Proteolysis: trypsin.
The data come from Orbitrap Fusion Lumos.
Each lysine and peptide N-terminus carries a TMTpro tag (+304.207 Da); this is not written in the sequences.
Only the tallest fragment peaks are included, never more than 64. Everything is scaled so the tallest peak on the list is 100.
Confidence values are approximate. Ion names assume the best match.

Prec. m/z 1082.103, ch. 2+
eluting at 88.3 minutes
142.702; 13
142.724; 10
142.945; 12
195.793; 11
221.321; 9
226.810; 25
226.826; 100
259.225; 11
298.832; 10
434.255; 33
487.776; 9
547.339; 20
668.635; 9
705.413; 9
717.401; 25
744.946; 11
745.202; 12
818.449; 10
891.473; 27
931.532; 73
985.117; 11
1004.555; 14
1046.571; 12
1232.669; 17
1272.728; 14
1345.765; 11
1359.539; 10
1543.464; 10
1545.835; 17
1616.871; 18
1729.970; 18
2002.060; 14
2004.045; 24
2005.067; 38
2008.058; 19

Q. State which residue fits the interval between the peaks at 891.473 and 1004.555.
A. That is a gap of 113.082, so it matches leucine or isoleucine (L/I) (residue mass 113.084).

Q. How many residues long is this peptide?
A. Length: 17 residues.

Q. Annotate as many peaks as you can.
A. 717.401 = y6+ | 818.449 = y7+ +T | 931.532 = y8+ +L | 1046.571 = y9+ +D | 1272.728 = y11+ +LI | 1545.835 = y14+ +SGE | 1616.871 = y15+ +A | 1729.970 = y16+ +L | 434.255 = b1+ +E | 547.339 = b2+ +L | 705.413 = b4+ +AS | 891.473 = b6+ +GE | 1004.555 = b7+ +L | 1232.669 = b9+ +ID | 1345.765 = b10+ +L

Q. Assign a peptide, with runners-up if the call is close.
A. ELASGELIDLTPGLFQR, high, 99%

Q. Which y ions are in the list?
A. y6, y7, y8, y9, y11, y14, y15 and y16.

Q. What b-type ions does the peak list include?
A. b1, b2, b4, b6, b7, b9 and b10.

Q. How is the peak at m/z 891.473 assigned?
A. m/z 891.473 is identified as b6+, representing the first 6 residues (ELASGE), charge 1+.

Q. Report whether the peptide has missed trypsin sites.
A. None were missed.